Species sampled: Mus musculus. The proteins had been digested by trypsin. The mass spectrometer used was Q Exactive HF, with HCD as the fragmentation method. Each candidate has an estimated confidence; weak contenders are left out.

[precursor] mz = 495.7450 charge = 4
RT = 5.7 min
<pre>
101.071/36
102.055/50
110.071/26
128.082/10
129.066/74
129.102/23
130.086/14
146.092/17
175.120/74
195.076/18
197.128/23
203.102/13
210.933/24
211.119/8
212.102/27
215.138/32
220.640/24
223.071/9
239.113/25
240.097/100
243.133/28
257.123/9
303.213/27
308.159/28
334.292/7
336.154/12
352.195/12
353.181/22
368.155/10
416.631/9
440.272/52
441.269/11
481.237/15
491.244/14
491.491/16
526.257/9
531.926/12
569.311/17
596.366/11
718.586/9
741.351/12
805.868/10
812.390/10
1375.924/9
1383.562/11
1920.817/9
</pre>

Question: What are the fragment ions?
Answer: 175.120 (y1); 303.213 (y2); 440.272 (y3); 220.640 (y3(2+)); 569.311 (y4); 812.390 (y6); 741.351 (y11(2+)); 257.123 (b2); 239.113 (b2-18); 240.097 (b2-17); 352.195 (b3-18); 353.181 (b3-17); 481.237 (b4-18); 101.071 (a1); 491.244 (parent-18(4+)); 491.491 (parent-17(4+)); 215.138 (LE-28 internal); 243.133 (LE internal); 102.055 (Imm-E); 110.071 (Imm-H)

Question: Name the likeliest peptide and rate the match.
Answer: QQLEQQQRENEEHKR
ID confidence: 0.99

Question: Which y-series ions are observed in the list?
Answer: y1, y2, y3, y4, y6 and y11.

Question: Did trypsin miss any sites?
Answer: Missed cleavage count: 2; located after R8 and K14.

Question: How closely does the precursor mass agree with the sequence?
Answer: The calculated m/z equals 495.7465; accordingly, the error equals -3.0 ppm.

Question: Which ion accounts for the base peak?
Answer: The peak at m/z 240.097 belongs to b2-17, i.e. the first 2 residues (QQ), charge 1+ after loss of ammonia.